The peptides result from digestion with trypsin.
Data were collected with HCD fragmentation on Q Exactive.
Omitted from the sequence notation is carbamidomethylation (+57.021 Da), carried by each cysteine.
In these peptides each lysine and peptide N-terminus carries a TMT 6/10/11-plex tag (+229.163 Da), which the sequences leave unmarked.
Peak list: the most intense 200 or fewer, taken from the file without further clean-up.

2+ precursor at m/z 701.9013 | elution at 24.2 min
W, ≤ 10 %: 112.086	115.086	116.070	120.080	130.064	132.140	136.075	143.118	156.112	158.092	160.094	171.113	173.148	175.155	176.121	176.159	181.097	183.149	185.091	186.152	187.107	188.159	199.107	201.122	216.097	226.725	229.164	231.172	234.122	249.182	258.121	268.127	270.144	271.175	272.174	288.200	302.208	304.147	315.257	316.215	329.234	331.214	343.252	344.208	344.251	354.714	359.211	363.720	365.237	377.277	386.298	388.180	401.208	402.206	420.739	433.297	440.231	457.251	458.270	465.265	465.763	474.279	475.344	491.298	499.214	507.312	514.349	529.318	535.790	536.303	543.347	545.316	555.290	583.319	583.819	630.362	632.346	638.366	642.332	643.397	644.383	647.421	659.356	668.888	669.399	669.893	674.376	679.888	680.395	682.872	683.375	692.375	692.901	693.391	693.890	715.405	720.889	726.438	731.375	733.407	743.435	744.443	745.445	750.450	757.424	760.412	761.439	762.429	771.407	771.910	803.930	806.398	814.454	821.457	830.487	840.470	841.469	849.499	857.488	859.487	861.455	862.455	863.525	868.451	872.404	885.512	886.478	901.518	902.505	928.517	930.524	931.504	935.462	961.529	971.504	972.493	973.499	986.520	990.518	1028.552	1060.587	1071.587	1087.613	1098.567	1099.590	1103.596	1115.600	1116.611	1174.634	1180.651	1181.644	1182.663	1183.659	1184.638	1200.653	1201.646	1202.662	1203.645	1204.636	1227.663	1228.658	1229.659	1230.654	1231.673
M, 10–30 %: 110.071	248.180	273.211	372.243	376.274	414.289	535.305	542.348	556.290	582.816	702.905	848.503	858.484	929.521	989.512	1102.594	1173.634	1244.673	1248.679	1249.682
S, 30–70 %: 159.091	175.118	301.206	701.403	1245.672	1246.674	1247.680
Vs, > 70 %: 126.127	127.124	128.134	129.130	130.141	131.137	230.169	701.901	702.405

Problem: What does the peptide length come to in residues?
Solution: The peptide is 10 residues long.

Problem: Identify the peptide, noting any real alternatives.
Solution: AIQTTNAWLR, 99%

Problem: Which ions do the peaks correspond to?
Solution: immonium R-NH3 (112.086) | reporter ion (126.127) | reporter ion (127.124) | reporter ion (128.134) | reporter ion (129.130) | reporter ion (130.141) | reporter ion (131.137) | reporter ion iso1 (132.140) | y1-NH3 (158.092) | immonium W (159.091) | immonium W iso1 (160.094) | y1 (175.118) | y1 iso1 (176.121) | cleaved tag (230.169) | cleaved tag iso1 (231.172) | y2-NH3 (271.175) | a1 (273.211) | y2 (288.200) | b1 (301.206) | b1 iso1 (302.208) | a2 (386.298) | int. TTNA (388.180) | b2 (414.289) | y3-NH3 (457.251) | y3 (474.279) | a3 (514.349) | b3 (542.348) | b3 iso1 (543.347) | y4 (545.316) | y5-NH3 (642.332) | b4 (643.397) | y5 (659.356) | precursor-H2O++ (692.901) | precursor-NH3++ (693.391) | precursor-NH3++ iso1 (693.890) | precursor++ (701.901) | precursor++ iso1 (702.405) | precursor++ iso2 (702.905) | b5-H2O (726.438) | b5 (744.443) | b5 iso1 (745.445) | y6 (760.412) | a6 (830.487) | b6-H2O (840.470) | b6-H2O iso1 (841.469) | b6 (858.484) | b6 iso1 (859.487) | y7 (861.455) | y7 iso1 (862.455) | a7 (901.518) | b7 (929.521) | b7 iso1 (930.524) | y8-H2O (971.504) | y8-NH3 (972.493) | y8-NH3 iso1 (973.499) | y8 (989.512) | y8 iso1 (990.518) | a8 (1087.613) | b8-NH3 (1098.567) | y9 (1102.594) | y9 iso1 (1103.596) | b8 (1115.600) | b8 iso1 (1116.611)

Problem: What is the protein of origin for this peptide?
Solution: Methionine--tRNA ligase, cytoplasmic (At4g13780, Q9SVN5), residues 233 to 242 (not unique: other genes encoding it, 4).

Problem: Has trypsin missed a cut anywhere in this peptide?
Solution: Zero missed sites.

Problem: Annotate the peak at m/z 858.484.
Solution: m/z 858.484 is assigned as b6, that is, the first 6 residues (AIQTTN), charge 1+.

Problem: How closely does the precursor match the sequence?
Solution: By calculation the m/z is 701.9038, which means an error of -3.6 ppm.